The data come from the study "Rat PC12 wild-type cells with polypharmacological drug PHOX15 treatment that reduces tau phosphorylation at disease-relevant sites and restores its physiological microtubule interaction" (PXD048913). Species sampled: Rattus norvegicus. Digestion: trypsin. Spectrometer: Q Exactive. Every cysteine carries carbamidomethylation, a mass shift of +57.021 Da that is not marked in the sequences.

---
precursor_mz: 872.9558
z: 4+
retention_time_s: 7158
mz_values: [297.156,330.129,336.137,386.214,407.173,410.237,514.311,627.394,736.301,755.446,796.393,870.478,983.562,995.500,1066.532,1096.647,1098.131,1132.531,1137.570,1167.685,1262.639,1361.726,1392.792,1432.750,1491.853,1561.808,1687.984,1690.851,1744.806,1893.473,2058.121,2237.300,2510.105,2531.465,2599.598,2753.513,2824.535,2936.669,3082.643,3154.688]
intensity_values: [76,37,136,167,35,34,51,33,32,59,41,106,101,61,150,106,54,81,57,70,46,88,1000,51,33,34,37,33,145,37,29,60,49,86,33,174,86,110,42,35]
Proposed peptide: MGFAEEAPYDAIHVGAAAPVVPQALIDQLKPGGR (confidence 90%)
Calculated mass: 3487.7922 Da
Neutral mass: 3487.794 Da
Residues whose order the peaks leave open: M1-F3, P8-A18, P19-V20, P22-Q23, P31-R34
Labelled peaks: 386.214 y4, 514.311 y5, 627.394 y6, 755.446 y7, 870.478 y8, 983.562 y9, 1096.647 y10, 1167.685 y11, 1392.792 y13, 1491.853 y14, 1687.984 y16, 2753.513 y27, 2824.535 y28, 3082.643 y30, 336.137 b3, 407.173 b4, 736.301 b7, 297.156 int(PQA), 330.129 int(AEE), 410.237 int(PQAL)